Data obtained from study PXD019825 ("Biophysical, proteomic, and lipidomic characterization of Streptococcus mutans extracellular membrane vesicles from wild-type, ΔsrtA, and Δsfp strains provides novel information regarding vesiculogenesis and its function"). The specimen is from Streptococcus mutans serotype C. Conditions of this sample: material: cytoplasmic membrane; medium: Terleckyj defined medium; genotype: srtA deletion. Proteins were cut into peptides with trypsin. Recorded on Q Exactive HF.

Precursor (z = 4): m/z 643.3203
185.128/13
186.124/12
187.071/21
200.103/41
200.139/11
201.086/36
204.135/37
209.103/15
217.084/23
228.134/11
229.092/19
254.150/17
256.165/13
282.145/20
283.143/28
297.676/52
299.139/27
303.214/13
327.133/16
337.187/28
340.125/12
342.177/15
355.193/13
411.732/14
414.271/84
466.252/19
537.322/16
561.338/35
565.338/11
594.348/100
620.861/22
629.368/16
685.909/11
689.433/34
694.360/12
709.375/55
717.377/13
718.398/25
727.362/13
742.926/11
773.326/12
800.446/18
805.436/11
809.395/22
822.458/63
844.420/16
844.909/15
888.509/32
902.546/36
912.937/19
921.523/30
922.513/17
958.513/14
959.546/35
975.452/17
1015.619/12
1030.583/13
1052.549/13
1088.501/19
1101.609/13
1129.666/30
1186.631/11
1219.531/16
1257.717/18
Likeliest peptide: EGLMTTIHAYTGDQMVLDGPHRK (confident)
Formula: C110H176N32O35S2
Calculated monoisotopic mass: 2569.2417 Da
Precursor error: +4.0 ppm
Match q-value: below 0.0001
Protein match: Glyceraldehyde-3-phosphate dehydrogenase (gapC, Q8DVV3)
Organism: Streptococcus mutans
Precursor neutral mass: 2569.252 Da
Peak identities:
y2 303.214
y4 537.322
y5 594.348
y5^2 297.676
y6 709.375
y6^2 355.193
y7 822.458
y7^2 411.732
y8 921.523
y13^2 727.362
y15^2 844.420
y16^2 912.937
b2 187.071
y7-NH3 805.436
b3-H2O 282.145